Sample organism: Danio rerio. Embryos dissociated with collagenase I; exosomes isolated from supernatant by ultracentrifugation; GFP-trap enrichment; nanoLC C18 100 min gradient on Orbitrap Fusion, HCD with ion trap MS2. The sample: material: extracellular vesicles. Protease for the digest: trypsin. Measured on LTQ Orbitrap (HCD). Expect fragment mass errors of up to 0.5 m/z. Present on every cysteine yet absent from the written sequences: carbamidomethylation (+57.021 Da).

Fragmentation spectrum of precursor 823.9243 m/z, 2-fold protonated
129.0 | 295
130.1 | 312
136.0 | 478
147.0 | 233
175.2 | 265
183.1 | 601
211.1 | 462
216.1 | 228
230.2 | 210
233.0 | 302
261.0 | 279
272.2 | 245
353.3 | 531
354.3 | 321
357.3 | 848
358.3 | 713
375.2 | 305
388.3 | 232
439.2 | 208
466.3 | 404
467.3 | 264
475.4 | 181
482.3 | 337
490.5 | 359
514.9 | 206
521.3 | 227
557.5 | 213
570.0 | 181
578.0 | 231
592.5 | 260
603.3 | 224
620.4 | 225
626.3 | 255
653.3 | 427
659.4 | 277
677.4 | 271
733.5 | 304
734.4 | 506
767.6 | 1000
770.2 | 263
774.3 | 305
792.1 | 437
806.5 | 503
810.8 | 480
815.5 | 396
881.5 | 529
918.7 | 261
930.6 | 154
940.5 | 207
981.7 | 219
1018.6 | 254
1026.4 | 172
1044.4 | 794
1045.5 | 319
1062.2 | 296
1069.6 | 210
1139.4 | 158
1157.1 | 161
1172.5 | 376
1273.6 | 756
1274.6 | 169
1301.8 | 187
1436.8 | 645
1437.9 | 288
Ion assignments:
mz,ion
147.0,y1
521.3,y5
620.4,y6
677.4,y7
734.4,y8
881.5,y9
1044.4,y10
1172.5,y11
1273.6,y12
1436.8,y13
767.6,y14²⁺
211.1,b2
475.4,b4
603.3,b5
129.0,y1-H2O
216.1,y2-H2O
659.4,y7-H2O
578.0,y11-H2O²⁺
183.1,a2
136.0,immonium Y
1045.5,y10+i
1274.6,y12+i
1437.9,y13+i
Likeliest peptide: LPYTQYFGGVSSLSK
Probability correct: 99%
Molecular formula: C77H115N17O23 | Monoisotopic mass: 1645.8352 Da | Explained intensity: 42% | Bonds covered: 11 of 14 | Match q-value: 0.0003 | Neutral mass: 1645.834 Da | Residues the ladder does not order: S11-S14